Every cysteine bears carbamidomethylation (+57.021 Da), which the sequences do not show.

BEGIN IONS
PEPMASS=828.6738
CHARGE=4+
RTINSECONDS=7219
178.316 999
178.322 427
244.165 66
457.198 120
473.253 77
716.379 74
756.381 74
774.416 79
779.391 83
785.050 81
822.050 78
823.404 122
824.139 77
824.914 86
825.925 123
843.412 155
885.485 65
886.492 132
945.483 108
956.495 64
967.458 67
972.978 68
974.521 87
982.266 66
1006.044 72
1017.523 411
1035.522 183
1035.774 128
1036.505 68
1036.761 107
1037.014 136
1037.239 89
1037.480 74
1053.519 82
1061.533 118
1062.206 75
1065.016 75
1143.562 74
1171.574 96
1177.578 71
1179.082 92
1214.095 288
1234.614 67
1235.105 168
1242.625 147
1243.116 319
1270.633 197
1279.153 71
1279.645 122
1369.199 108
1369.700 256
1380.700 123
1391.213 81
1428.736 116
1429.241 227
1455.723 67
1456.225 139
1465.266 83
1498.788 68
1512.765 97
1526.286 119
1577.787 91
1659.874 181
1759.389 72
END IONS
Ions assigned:
| m/z | ion |
|---|---|
| 1465.266 | y28^2 |
| 886.492 | z8 |
| 825.925 | z15^2 |
| 1017.523 | z19^2 |
| 1179.082 | z22^2 +GEH |
| 1279.153 | z24^2 +SL |
| 1428.736 | z27^2 +SVL |
| 823.404 | b16^2 |
| 457.198 | c4 |
| 756.381 | c7 +SVL |
| 843.412 | c8 +S |
| 956.495 | c9 +L |
| 945.483 | c18^2 |
| 1053.519 | c20^2 +DT |
| 1214.095 | c23^2 +HPS |
| 1270.633 | c24^2 +I |
| 1391.213 | c27^2 +AVA |
| 1455.723 | c28^2 +E |
| 1577.787 | c30^2 +LM |
| 885.485 | y8-NH3 |
| 824.914 | y15-H2O^2 |
| 774.416 | z7+H |
| 1036.505 | b20-NH3^2 |
| 1037.014 | b20-NH3^2+i |
| 1279.645 | z24^2+i |
| 1429.241 | z27^2+i |
| 1456.225 | c28^2+i |
Best candidate: NMHGSVLSLGEHAAIQLNDTHPSIAVAELMR
Probability: 0.90
PTMs: none | Elemental formula: C141H231N43O45S2 | Matched intensity: 40% | Bond coverage: 14 of 30 | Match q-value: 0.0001

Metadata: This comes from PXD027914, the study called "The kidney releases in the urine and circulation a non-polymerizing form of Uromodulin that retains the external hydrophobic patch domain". Recorded for this sample: organism: Homo sapiens; method: Orbitrap Fusion Lumos, trypsin digest, EThcD. Digest: trypsin. Which fragmentation method? EThcD.